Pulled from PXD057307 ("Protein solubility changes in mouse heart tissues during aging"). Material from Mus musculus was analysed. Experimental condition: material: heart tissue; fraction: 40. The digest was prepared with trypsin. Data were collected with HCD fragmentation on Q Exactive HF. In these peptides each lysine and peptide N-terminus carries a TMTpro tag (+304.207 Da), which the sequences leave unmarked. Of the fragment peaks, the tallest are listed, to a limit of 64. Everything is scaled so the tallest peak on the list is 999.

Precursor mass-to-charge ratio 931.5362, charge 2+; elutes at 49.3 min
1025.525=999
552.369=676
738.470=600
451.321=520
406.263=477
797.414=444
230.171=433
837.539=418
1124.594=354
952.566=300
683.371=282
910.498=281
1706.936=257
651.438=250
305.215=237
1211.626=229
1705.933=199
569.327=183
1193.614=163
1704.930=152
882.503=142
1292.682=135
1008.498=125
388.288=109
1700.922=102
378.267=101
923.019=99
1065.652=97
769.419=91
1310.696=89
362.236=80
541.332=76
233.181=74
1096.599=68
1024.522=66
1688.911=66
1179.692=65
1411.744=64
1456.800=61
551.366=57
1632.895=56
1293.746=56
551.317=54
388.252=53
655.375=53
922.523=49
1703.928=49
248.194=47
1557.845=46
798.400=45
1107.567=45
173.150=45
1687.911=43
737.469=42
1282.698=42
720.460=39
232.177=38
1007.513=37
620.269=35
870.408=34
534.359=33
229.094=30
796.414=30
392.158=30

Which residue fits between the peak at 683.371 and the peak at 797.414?
The match is asparagine (N): gap 114.043, residue mass 114.043.

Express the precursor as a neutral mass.
With 1.00728 as the proton mass, (m/z − 1.00728) × 2 = 1861.058 Da.

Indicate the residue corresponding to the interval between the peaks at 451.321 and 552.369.
The interval measures 101.048 and matches threonine (T), residue mass 101.048.

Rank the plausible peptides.
TYNNLDVSVTK (prob. 99%)

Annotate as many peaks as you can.
* 1025.525 = b6
* 552.369 = y2
* 738.470 = y4
* 451.321 = y1
* 406.263 = b1
* 797.414 = b4
* 837.539 = y5
* 1124.594 = b7
* 952.566 = y6
* 683.371 = b3
* 910.498 = b5
* 651.438 = y3
* 305.215 = whole tag
* 1211.626 = b8
* 569.327 = b2
* 1193.614 = b8-H2O
* 882.503 = a5
* 1292.682 = b9-H2O
* 1008.498 = b6-NH3
* 378.267 = a1
* 923.019 = precursor-NH3++
* 1065.652 = y7
* 769.419 = a4
* 1310.696 = b9
* 541.332 = a2
* 1096.599 = a7
* 1179.692 = y8
* 1411.744 = b10
* 1456.800 = y10
* 1293.746 = y9
* 551.317 = b2-H2O
* 655.375 = a3
* 922.523 = precursor-H2O++
* 1107.567 = b7-NH3
* 1282.698 = a9
* 720.460 = y4-H2O
* 1007.513 = b6-H2O
* 534.359 = y2-H2O
* 229.094 = NN internal
* 392.158 = YNN internal